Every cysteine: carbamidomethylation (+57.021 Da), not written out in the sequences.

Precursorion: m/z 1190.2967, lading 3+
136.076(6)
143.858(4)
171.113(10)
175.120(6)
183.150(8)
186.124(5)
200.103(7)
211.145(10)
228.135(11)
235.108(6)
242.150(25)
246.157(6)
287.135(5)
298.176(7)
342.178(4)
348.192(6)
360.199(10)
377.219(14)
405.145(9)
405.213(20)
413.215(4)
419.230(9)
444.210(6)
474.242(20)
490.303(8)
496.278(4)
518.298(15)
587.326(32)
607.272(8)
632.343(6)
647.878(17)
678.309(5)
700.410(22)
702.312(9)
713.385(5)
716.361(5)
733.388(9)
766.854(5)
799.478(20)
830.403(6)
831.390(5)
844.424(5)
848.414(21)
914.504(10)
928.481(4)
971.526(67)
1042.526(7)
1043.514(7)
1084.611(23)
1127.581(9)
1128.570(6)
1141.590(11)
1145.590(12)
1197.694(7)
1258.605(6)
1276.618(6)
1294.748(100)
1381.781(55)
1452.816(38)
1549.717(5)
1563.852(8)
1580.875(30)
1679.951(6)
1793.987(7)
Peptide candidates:
1. AVAYLNTDPSIMGTDLLNVQASPLLGDVILNNAR (0.99)
Monoisotopic mass: 3567.8607 Da
Intensity explained: 89%
Source protein: Aminopeptidase NAALADL1-like (LOC116297040, A0A6P8HXE0)
Neutral mass: 3567.868 Da
Fragment annotation: y1 (175.12), y2 (246.16), y3 (360.20), y4 (474.24), y5 (587.33), y6 (700.41), y7 (799.48), y8 (914.50), y9 (971.53), y10 (1084.61), y11 (1197.69), y12 (1294.75), y12^2 (647.88), y13 (1381.78), y14 (1452.82), y15 (1580.88), y16 (1679.95), y17 (1793.99), b2 (171.11), b3 (242.15), b4 (405.21), b5 (518.30), b6 (632.34), b7 (733.39), b8 (848.41), b11 (1145.59), b12 (1276.62), b15 (1549.72), y15-NH3 (1563.85), b7-NH3 (716.36), b8-H2O (830.40), b8-NH3 (831.39), b11-H2O (1127.58), b12-H2O (1258.61), a4 (377.22), a5 (490.30), int. PL-CO (183.15), int. QA (200.10), int. PL (211.15), int. LN (228.14), int. AY (235.11), int. QAS (287.14), int. PSI (298.18), int. NVQ (342.18), int. AYL (348.19), int. MGTD (405.15), int. NVQA (413.22), int. LNTD (444.21), int. PLLGD (496.28), immonium Y (136.08)

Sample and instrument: Sample organism: Actinia fragacea. Experimental condition: extract: SDT buffer protein extract, trypsin digest. Protein digestion was performed with trypsin. Mass spectrometer: Q Exactive HF. Fragmentation method: HCD.